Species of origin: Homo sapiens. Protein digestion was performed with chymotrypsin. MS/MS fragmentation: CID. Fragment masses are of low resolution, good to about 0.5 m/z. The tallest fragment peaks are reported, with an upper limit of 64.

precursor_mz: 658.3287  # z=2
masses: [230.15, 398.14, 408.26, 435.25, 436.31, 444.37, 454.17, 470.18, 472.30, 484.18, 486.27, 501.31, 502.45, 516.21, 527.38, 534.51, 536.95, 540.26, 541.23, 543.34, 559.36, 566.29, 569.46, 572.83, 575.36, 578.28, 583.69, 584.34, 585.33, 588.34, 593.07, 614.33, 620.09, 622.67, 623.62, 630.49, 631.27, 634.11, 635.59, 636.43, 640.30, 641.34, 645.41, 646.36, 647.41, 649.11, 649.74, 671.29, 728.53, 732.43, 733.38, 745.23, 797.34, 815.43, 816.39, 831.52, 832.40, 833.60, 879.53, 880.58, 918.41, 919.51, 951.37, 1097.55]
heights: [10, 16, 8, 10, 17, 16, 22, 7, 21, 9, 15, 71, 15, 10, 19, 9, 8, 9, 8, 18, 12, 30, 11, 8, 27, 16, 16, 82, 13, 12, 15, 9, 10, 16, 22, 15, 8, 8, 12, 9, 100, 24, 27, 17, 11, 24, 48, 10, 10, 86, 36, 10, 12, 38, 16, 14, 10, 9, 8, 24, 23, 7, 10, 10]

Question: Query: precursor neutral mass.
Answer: It comes to 1314.643 Da, via (m/z − 1.00728) × 2.

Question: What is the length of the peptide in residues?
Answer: Its length is 14 residues.

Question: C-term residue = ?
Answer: Leucine or isoleucine, written L/I.

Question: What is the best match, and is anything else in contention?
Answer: TQPASVSGSPGQSI 99%

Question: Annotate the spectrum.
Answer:
230.15: b2
398.14: b4
501.31: y5
502.45: y5+i
566.29: b6-H2O
584.34: b6
585.33: b6+i
588.34: y6
645.41: y7
649.74: p-H2O^2
671.29: b7
728.53: b8
732.43: y8
733.38: y8+i
797.34: b9-H2O
815.43: b9
816.39: b9+i
831.52: y9
918.41: y10
919.51: y10+i
1097.55: b12